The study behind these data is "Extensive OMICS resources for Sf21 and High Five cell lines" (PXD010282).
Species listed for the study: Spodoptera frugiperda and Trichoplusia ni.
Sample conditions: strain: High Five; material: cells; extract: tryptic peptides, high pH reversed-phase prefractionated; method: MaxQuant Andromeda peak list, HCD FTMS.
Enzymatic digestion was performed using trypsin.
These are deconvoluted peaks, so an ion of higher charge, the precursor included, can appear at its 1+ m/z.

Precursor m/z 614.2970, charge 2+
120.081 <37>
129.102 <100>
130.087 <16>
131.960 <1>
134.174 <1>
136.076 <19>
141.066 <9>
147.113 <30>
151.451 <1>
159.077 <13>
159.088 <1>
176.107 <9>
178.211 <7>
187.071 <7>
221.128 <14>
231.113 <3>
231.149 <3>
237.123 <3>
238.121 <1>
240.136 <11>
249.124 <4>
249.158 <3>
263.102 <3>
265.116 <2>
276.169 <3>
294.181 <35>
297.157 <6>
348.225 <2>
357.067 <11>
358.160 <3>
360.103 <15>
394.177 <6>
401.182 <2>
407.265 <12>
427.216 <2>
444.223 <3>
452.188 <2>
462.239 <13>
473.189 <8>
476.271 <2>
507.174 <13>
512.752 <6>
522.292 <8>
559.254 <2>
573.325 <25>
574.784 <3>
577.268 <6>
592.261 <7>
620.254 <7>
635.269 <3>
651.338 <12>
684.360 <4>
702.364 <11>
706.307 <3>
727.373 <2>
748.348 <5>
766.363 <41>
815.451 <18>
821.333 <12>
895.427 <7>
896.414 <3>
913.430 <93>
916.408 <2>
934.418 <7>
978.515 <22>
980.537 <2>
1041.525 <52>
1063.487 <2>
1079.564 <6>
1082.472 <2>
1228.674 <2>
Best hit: GEKFDEDLFK
Confidence in the match: very strong, 99%
PTMs: none | Theoretical neutral mass: 1226.5819 Da | Backbone bonds with an ion: 8 of 9 | Neutral mass: 1226.579 Da | Specificity: one end was not made by the enzyme
Annotated peaks: 120.081 = immonium F, 129.102 = y1-H2O, 130.087 = y1-NH3, 147.113 = y1, 159.077 = a2, 187.071 = b2, 263.102 = internal FD, 276.169 = y2-H2O, 294.181 = y2, 297.157 = b3-H2O, 358.160 = internal EDL, 360.103 = internal DED, 407.265 = y3, 444.223 = b4-H2O, 462.239 = b4, 473.189 = internal DEDL, 507.174 = internal FDED, 512.752 = y8-NH3++, 522.292 = y4, 559.254 = b5-H2O, 577.268 = b5, 651.338 = y5, 706.307 = b6, 748.348 = y6-H2O, 766.363 = y6, 821.333 = b7, 895.427 = y7-H2O, 896.414 = y7-NH3, 913.430 = y7, 916.408 = b8-H2O, 934.418 = b8, 1041.525 = y8, 1063.487 = b9-H2O